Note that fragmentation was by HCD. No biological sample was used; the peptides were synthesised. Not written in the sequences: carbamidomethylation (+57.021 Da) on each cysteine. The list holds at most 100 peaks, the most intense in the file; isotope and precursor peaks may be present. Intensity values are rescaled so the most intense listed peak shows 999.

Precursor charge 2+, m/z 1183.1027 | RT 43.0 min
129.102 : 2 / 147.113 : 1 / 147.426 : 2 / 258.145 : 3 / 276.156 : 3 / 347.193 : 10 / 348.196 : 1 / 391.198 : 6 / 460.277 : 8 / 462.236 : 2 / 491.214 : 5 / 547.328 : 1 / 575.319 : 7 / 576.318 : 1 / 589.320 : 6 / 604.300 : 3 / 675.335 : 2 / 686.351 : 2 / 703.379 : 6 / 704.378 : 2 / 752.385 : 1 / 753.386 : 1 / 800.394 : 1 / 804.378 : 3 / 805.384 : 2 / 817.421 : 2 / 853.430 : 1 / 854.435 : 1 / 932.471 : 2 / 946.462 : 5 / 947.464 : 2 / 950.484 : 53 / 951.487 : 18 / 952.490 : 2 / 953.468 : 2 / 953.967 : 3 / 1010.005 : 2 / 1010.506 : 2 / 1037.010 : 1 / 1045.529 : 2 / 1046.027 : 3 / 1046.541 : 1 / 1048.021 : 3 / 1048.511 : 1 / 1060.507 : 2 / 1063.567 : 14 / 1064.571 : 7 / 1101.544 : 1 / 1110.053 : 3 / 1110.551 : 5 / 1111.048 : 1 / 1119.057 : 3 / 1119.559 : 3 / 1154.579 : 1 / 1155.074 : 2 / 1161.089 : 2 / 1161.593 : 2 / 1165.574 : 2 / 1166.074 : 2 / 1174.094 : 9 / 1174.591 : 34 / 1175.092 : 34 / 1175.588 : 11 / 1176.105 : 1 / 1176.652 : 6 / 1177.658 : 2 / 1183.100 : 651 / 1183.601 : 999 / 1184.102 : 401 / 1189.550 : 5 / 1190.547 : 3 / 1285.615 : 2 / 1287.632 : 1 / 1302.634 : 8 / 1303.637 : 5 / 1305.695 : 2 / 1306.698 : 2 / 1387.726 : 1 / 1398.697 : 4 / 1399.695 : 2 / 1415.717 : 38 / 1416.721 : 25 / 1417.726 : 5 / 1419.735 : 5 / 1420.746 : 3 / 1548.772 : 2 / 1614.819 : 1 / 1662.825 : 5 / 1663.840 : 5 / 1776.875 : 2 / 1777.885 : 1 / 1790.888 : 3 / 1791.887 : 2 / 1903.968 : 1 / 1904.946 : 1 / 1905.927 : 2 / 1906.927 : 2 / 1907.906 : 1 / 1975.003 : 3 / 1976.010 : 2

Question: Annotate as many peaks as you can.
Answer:
129.102: y1-H2O
147.113: y1
258.145: y2-H2O
276.156: y2
347.193: y3
348.196: y3 M+1
391.198: b3
460.277: y4
462.236: b4
491.214: int. PTYE
547.328: a5
575.319: b5
576.318: b5 M+1
589.320: y5
604.300: int. PTYEI
675.335: int. PTYEIA
686.351: b6-NH3
703.379: b6
704.378: b6 M+1
752.385: y6
800.394: b7-NH3
817.421: b7
853.430: y7
854.435: y7 M+1
932.471: y8-H2O
946.462: b8
947.464: b8 M+1
950.484: y8
951.487: y8 M+1
952.490: y8 M+2
953.468: b16++
953.967: b16++ M+1
1010.005: b17++
1010.506: b17++ M+1
1045.529: b18++
1046.027: b18++ M+1
1060.507: b9
1063.567: y9
1064.571: y9 M+1
1101.544: b19-NH3++
1110.053: b19++
1110.551: b19++ M+1
1111.048: b19++ M+2
1119.057: y19++
1119.559: y19++ M+1
1174.094: precursor-H2O++
1174.591: precursor-NH3++
1175.092: precursor-NH3++ M+1
1175.588: precursor-NH3++ M+2
1176.652: y10
1177.658: y10 M+1
1183.100: precursor++
1183.601: precursor++ M+1
1184.102: precursor++ M+2
1189.550: b10
1190.547: b10 M+1
1285.615: b11-NH3
1302.634: b11
1303.637: b11 M+1
1305.695: y11
1306.698: y11 M+1
1387.726: a12
1398.697: b12-NH3
1399.695: b12-NH3 M+1
1415.717: b12
1416.721: b12 M+1
1417.726: b12 M+2
1419.735: y12
1420.746: y12 M+1
1548.772: y13
1662.825: y14
1663.840: y14 M+1
1776.875: b15
1777.885: b15 M+1
1790.888: y15
1791.887: y15 M+1
1903.968: y16
1905.927: b16
1906.927: b16 M+1
1975.003: y17
1976.010: y17 M+1

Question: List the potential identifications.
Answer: {"KFDALQNENELLPTYEIAEK": "very strong, 99%"}